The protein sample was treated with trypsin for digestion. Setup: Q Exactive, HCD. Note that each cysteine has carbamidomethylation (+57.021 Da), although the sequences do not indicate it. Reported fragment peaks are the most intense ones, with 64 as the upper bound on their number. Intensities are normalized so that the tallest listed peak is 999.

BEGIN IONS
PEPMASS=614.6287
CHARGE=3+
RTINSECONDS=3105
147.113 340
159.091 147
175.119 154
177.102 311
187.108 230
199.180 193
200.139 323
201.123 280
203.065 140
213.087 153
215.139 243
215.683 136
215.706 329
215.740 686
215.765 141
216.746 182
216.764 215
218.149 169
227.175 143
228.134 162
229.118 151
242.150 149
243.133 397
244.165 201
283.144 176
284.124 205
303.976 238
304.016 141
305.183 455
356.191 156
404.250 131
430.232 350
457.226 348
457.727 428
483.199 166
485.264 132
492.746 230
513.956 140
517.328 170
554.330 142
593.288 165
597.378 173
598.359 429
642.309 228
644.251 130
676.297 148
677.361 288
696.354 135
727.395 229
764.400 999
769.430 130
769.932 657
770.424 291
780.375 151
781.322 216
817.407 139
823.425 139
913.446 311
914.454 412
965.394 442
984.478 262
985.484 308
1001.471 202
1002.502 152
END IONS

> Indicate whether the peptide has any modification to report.
None to report.

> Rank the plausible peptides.
* SPHPGAESSDISCLVSAK 99%

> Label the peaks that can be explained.
y1 = 147.113; y2 = 218.149; y3 = 305.183; y4 = 404.250; y5 = 517.328; y6 = 677.361; y7 = 764.400; b7 = 676.297; b10 = 965.394; b10^2+ = 483.199; y2-H2O = 200.139; y2-NH3 = 201.123; y8-H2O^2+ = 430.232

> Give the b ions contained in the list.
b7 and b10.

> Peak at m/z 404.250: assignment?
That's y4 at m/z 404.250, in other words the last 4 residues (VSAK), charge 1+.